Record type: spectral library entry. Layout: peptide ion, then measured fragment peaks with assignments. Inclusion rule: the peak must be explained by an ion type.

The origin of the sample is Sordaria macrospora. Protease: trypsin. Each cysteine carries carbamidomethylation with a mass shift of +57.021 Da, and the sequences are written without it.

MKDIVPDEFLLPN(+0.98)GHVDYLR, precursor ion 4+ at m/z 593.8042
<p m="183.149" h="1.6"/> "LP-CO internal"
<p m="185.092" h="2.0"/> "PD-CO internal"
<p m="199.180" h="4.7"/> "LL-CO internal"
<p m="201.123" h="2.0"/> "DI-CO internal"
<p m="211.144" h="1.3"/> "LP internal"
<p m="213.087" h="10.6"/> "PD internal"
<p m="227.175" h="1.7"/> "LL internal"
<p m="229.117" h="2.3"/> "DI internal"
<p m="233.164" h="4.9"/> "FL-CO internal"
<p m="245.077" h="1.9"/> "DE internal"
<p m="260.142" h="1.5"/> "b(2)"
<p m="261.160" h="4.8"/> "FL internal"
<p m="277.117" h="1.5"/> "EF internal"
<p m="310.114" h="1.6"/> "N(+0.98)GH internal"
<p m="328.186" h="2.7"/> "DIV internal"
<p m="342.129" h="8.7"/> "PDE internal"
<p m="375.168" h="3.5"/> "b(3)"
<p m="392.144" h="2.6"/> "DEF internal"
<p m="407.166" h="2.4"/> "PN(+0.98)GH internal"
<p m="451.266" h="11.0"/> "y(3)"
<p m="456.283" h="3.9"/> "KDIV internal"
<p m="487.739" h="9.1"/> "y(8)++"
<p m="488.252" h="5.5"/> "b(4)"
<p m="489.196" h="4.8"/> "PDEF internal"
<p m="506.232" h="1.8"/> "PN(+0.98)GHV internal"
<p m="527.259" h="6.7"/> "y(9)-H2O++"
<p m="559.329" h="3.7"/> "a(5)"
<p m="566.294" h="9.5"/> "y(4)"
<p m="587.323" h="10.0"/> "b(5)"
<p m="602.283" h="3.0"/> "PDEFL internal"
<p m="621.264" h="3.3"/> "PN(+0.98)GHVD internal"
<p m="665.361" h="11.7"/> "y(5)"
<p m="715.364" h="2.7"/> "PDEFLL internal"
<p m="799.395" h="2.7"/> "b(7)"
<p m="802.422" h="9.1"/> "y(6)"
<p m="859.441" h="27.0"/> "y(7)"
<p m="928.445" h="10.4"/> "b(8)"
<p m="956.448" h="4.1"/> "y(8)-H2O"
<p m="974.472" h="24.4"/> "y(8)"
<p m="1053.512" h="4.1"/> "y(9)-H2O"
<p m="1071.521" h="100.0"/> "y(9)"
<p m="1075.507" h="9.4"/> "b(9)"
<p m="1184.597" h="11.2"/> "y(10)"
<p m="1188.600" h="5.0"/> "b(10)"
Confidence: secure

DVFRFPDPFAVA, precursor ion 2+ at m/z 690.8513
<p m="120.081" h="35.7"/> "Imm-F"
<p m="171.113" h="10.9"/> "y(2)-H2O"
<p m="187.108" h="13.1"/> "a(2)"
<p m="189.123" h="26.8"/> "y(2)"
<p m="213.086" h="6.6"/> "PD internal"
<p m="215.102" h="7.3"/> "b(2)"
<p m="217.134" h="12.0"/> "FP-CO internal"
<p m="219.114" h="1.5"/> "FA internal"
<p m="245.129" h="11.2"/> "FP internal"
<p m="360.155" h="1.9"/> "FPD internal"
<p m="431.189" h="2.8"/> "DPFA internal"
<p m="487.741" h="8.8"/> "b(8)++"
<p m="518.271" h="4.5"/> "b(4)"
<p m="561.270" h="2.8"/> "b(9)++"
<p m="596.794" h="3.9"/> "b(10)++"
<p m="665.338" h="7.7"/> "b(5)"
<p m="762.395" h="14.1"/> "b(6)"
<p m="859.408" h="6.2"/> "b(7)-H2O"
<p m="877.419" h="100.0"/> "b(7)"
<p m="974.469" h="26.0"/> "b(8)"
<p m="1121.548" h="17.5"/> "b(9)"
<p m="1192.575" h="65.9"/> "b(10)"
Confidence: secure

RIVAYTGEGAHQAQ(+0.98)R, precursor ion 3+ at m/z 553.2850
<p m="136.076" h="43.9"/> "Imm-Y"
<p m="157.108" h="8.1"/> "y(1)-H2O"
<p m="159.077" h="7.4"/> "TG internal"
<p m="175.119" h="45.7"/> "y(1)"
<p m="187.071" h="11.9"/> "GE internal"
<p m="244.094" h="3.9"/> "GEG internal"
<p m="266.125" h="13.4"/> "HQ internal"
<p m="288.120" h="4.4"/> "TGE internal"
<p m="304.161" h="7.9"/> "y(2)"
<p m="320.662" h="52.1"/> "y(5)++"
<p m="343.703" h="12.3"/> "b(6)-H2O++"
<p m="369.261" h="11.9"/> "b(3)"
<p m="375.199" h="41.1"/> "y(3)"
<p m="384.689" h="25.3"/> "y(7)++"
<p m="412.300" h="4.1"/> "a(4)"
<p m="440.209" h="5.1"/> "y(8)-H2O++"
<p m="440.299" h="58.4"/> "b(4)"
<p m="477.724" h="4.3"/> "y(9)++"
<p m="485.248" h="13.7"/> "y(4)-H2O"
<p m="486.232" h="13.7"/> "y(4)-NH3"
<p m="503.256" h="100.0"/> "y(4)"
<p m="528.252" h="3.9"/> "y(10)++"
<p m="575.370" h="20.3"/> "a(5)"
<p m="578.298" h="5.0"/> "b(11)++"
<p m="586.337" h="6.0"/> "b(5)-NH3"
<p m="603.362" h="76.4"/> "b(5)"
<p m="623.290" h="7.7"/> "y(5)-NH3"
<p m="640.316" h="87.7"/> "y(5)"
<p m="642.326" h="8.8"/> "b(12)++"
<p m="677.845" h="4.1"/> "b(13)++"
<p m="686.396" h="4.1"/> "b(6)-H2O"
<p m="704.406" h="23.6"/> "b(6)"
<p m="711.355" h="25.4"/> "y(6)"
<p m="733.435" h="5.2"/> "a(7)"
<p m="742.362" h="3.6"/> "b(14)++"
<p m="751.345" h="7.3"/> "y(7)-NH3"
<p m="761.431" h="64.0"/> "b(7)"
<p m="768.374" h="85.3"/> "y(7)"
<p m="862.479" h="18.0"/> "a(8)"
<p m="890.472" h="44.2"/> "b(8)"
<p m="897.415" h="15.7"/> "y(8)"
<p m="947.493" h="47.6"/> "b(9)"
<p m="954.436" h="44.7"/> "y(9)"
<p m="990.534" h="53.5"/> "a(10)"
<p m="1018.530" h="86.6"/> "b(10)"
<p m="1055.477" h="17.2"/> "y(10)"
Confidence: secure

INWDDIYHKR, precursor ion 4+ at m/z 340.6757
<p m="110.072" h="42.1"/> "Imm-H"
<p m="136.075" h="71.8"/> "Imm-Y"
<p m="159.092" h="29.7"/> "Imm-W"
<p m="175.119" h="72.5"/> "y(1)"
<p m="220.641" h="11.1"/> "y(3)++"
<p m="228.134" h="29.2"/> "b(2)"
<p m="266.159" h="6.7"/> "HK internal"
<p m="273.135" h="21.3"/> "NW-CO internal"
<p m="301.129" h="34.5"/> "NW internal"
<p m="302.172" h="25.4"/> "y(4)++"
<p m="303.213" h="50.1"/> "y(2)"
<p m="358.714" h="7.7"/> "y(5)++"
<p m="416.156" h="7.8"/> "NWD internal"
<p m="440.272" h="89.7"/> "y(3)"
<p m="603.335" h="100.0"/> "y(4)"
Confidence: secure

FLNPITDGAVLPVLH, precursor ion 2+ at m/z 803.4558
<p m="156.077" h="44.8"/> "y(1)"
<p m="169.133" h="5.1"/> "PV-CO internal"
<p m="183.149" h="32.3"/> "PI-CO internal"
<p m="197.128" h="5.4"/> "PV internal"
<p m="211.143" h="20.1"/> "PI internal"
<p m="212.102" h="8.7"/> "NP internal"
<p m="215.138" h="4.5"/> "IT internal"
<p m="228.134" h="13.5"/> "LN internal"
<p m="233.165" h="60.9"/> "a(2)"
<p m="244.092" h="2.4"/> "DGA internal"
<p m="251.148" h="4.3"/> "y(2)-H2O"
<p m="261.160" h="58.8"/> "b(2)"
<p m="269.161" h="28.5"/> "y(2)"
<p m="310.211" h="7.3"/> "VLP internal"
<p m="312.191" h="10.0"/> "PIT internal"
<p m="325.185" h="17.9"/> "LNP internal"
<p m="375.204" h="26.8"/> "b(3)"
<p m="427.218" h="5.8"/> "PITD internal"
<p m="465.282" h="100.0"/> "y(4)"
<p m="472.255" h="5.2"/> "b(4)"
<p m="578.367" h="35.4"/> "y(5)"
<p m="585.331" h="4.5"/> "b(5)"
<p m="616.353" h="7.6"/> "y(12)++"
<p m="677.430" h="14.0"/> "y(6)"
<p m="805.493" h="26.8"/> "y(8)"
<p m="920.508" h="17.7"/> "y(9)"
<p m="1021.563" h="65.9"/> "y(10)"
<p m="1134.637" h="15.1"/> "y(11)"
<p m="1231.699" h="57.7"/> "y(12)"
Confidence: secure

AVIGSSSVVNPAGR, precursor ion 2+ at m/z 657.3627
<p m="143.118" h="23.0"/> "a(2)"
<p m="171.113" h="41.8"/> "b(2)"
<p m="175.118" h="1.8"/> "y(1)"
<p m="185.164" h="1.1"/> "VI-CO internal"
<p m="213.160" h="1.3"/> "VI internal"
<p m="232.140" h="2.2"/> "y(2)"
<p m="240.132" h="1.9"/> "IGS-H2O internal"
<p m="258.145" h="5.8"/> "IGS internal"
<p m="284.195" h="2.6"/> "b(3)"
<p m="341.215" h="1.9"/> "b(4)"
<p m="345.177" h="1.4"/> "IGSS internal"
<p m="383.204" h="1.9"/> "y(4)-NH3"
<p m="400.229" h="28.5"/> "y(4)"
<p m="428.248" h="1.2"/> "b(5)"
<p m="497.250" h="2.3"/> "y(5)-NH3"
<p m="514.272" h="26.8"/> "y(5)"
<p m="563.307" h="1.4"/> "y(12)-H2O++"
<p m="613.342" h="49.4"/> "y(6)"
<p m="712.409" h="21.5"/> "y(7)"
<p m="799.439" h="37.9"/> "y(8)"
<p m="886.470" h="28.5"/> "y(9)"
<p m="973.506" h="33.1"/> "y(10)"
<p m="994.513" h="2.0"/> "b(11)-NH3"
<p m="1012.508" h="6.3"/> "y(11)-H2O"
<p m="1030.527" h="100.0"/> "y(11)"
<p m="1143.611" h="27.7"/> "y(12)"
Confidence: secure